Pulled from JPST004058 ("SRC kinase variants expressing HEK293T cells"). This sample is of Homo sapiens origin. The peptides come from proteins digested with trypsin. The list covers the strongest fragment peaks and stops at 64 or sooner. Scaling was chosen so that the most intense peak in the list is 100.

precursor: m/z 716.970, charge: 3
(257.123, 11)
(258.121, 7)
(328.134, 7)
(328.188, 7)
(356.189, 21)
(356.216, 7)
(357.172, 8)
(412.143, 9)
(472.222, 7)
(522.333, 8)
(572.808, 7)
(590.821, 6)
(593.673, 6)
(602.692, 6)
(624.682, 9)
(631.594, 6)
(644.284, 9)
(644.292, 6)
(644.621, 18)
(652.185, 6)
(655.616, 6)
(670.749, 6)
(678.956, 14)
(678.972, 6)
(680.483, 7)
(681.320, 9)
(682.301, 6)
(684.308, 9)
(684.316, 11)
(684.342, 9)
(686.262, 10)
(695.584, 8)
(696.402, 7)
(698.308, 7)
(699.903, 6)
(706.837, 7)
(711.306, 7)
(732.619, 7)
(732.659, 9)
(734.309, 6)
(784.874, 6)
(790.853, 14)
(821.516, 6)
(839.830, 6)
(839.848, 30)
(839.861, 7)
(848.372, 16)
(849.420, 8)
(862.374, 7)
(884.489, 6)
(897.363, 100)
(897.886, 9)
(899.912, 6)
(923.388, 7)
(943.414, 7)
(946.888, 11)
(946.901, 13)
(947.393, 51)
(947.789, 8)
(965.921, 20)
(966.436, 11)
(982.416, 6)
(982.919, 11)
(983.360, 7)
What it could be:
#1 GGAAVDPDS[Phospho]GLEHS[Phospho]AHVLEK (prob. 90%)
Formula: C84H135N25O37P2
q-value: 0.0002
Protein: Poly [ADP-ribose] polymerase 1 (PARP1, P09874)
Neutral mass: 2147.888 Da
Fragment annotation: b4 at 257.123, b5 at 356.189, y10-H3PO4^2 at 572.808, y18^3 at 678.956, precursor-H3PO4^3 at 684.316, y6 at 696.402, precursor-NH3^3 at 711.306, y14-H3PO4^2 at 790.853, y14^2 at 839.848, y15-H3PO4^2 at 848.372, y15^2 at 897.363, y16^2 at 946.901, y17^2 at 982.416, y17^2 isotope at 982.919